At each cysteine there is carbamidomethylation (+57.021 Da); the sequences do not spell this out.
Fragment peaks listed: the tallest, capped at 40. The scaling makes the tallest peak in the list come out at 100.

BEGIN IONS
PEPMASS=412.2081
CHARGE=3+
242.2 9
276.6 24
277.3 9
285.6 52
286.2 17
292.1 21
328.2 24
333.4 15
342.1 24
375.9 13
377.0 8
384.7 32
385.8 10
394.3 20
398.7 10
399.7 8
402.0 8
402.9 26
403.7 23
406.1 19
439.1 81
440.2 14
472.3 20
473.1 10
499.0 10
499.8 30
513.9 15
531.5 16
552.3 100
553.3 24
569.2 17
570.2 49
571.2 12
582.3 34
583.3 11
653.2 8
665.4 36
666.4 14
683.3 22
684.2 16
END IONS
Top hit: PGHYDILYEK (confident, 99%)
Formula: C58H83N13O17
Error: -0.4 ppm
Matched intensity: 59%
Bonds covered: 5 of 9
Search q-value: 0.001
Source protein: Ubiquitin thioesterase (KP509_39G058900, A0A8T2Q1W9)
Location: 269-278
Precursor neutral mass: 1233.602 Da
What each peak is: 439.1: y3 | 552.3: y4 | 665.4: y5 | 472.3: y7(2+) | 569.2: y9(2+) | 292.1: b3 | 570.2: b5 | 285.6: b5(2+) | 683.3: b6 | 342.1: b6(2+) | 398.7: b7(2+) | 276.6: b5-H2O(2+) or y4(2+) | 333.4: y5(2+) or b6-H2O(2+) | 440.2: y3 iso1 | 553.3: y4 iso1 | 571.2: b5 iso1 | 666.4: y5 iso1

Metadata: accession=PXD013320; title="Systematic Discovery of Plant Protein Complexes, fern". Species: Ceratopteris richardii. Sample conditions: run type: fraction series; material: frond extract; extract: native extract, size exclusion chromatography. The sample was digested using trypsin. Measured on Orbitrap Fusion. Low-resolution MS/MS; allow 0.5 m/z on fragment masses.